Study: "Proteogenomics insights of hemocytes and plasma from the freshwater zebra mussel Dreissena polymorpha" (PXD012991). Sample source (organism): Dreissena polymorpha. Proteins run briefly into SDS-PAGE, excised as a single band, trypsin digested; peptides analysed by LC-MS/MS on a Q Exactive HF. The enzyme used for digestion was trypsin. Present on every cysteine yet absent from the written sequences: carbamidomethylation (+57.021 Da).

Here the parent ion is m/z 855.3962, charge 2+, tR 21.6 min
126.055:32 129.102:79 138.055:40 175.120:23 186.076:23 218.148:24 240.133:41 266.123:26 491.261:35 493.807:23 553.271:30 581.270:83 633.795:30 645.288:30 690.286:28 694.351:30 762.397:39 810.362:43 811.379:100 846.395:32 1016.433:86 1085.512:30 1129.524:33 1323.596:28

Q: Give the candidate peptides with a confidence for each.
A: ASVEGHLNNCHCLAK - 99%

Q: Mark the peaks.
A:
m/z 129.102: y1-H2O
m/z 218.148: y2
m/z 240.133: b3-H2O
m/z 491.261: y4
m/z 553.271: a6
m/z 581.270: b6
m/z 633.795: y10^2
m/z 690.286: b12^2
m/z 694.351: b7
m/z 811.379: y14-NH3^2
m/z 846.395: prec-H2O^2
m/z 1016.433: y8
m/z 1129.524: y9
m/z 1323.596: y11

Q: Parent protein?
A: Uncharacterized protein (DPMN_007433, A0A9D4MVU8), residues 62 to 76.